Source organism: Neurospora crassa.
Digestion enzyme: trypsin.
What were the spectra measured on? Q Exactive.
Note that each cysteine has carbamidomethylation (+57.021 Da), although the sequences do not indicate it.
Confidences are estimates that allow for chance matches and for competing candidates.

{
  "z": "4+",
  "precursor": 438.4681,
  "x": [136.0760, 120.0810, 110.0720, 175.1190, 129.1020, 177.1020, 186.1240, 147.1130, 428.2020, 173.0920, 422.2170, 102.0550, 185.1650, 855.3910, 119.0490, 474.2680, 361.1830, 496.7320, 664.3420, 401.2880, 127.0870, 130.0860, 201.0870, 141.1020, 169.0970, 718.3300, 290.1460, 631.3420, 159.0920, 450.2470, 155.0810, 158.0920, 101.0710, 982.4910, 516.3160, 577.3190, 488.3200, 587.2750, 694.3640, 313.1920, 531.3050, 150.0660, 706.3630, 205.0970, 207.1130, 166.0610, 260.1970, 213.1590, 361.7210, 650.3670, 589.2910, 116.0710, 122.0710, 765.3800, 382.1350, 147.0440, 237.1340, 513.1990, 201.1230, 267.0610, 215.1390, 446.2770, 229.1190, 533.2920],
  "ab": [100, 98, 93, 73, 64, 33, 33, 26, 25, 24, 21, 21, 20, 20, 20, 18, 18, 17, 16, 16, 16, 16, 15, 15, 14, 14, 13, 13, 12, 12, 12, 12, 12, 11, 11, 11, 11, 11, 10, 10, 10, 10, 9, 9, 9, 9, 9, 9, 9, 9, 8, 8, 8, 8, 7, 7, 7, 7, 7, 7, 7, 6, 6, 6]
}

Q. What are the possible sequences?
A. NVGFELVHHEDLADR - very strong, 99%

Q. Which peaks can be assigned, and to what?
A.
  120.08 imm F
  110.07 imm H
  175.12 y1
  186.12 a2
  428.20 y7 2+
  102.06 imm E
  855.39 y7
  474.27 y4
  361.18 y3
  496.73 y8 2+
  718.33 y6
  290.15 y2
  158.09 y1-NH3
  589.29 y5
  382.14 int HED

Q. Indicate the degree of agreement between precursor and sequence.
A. The calculated m/z is 438.4681, so the error is -0.1 ppm.

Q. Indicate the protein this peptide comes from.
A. Sterol 24-C-methyltransferase erg-4 (erg-4, Q9P3R1), residues 275 to 289.

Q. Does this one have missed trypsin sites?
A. No missed cleavages.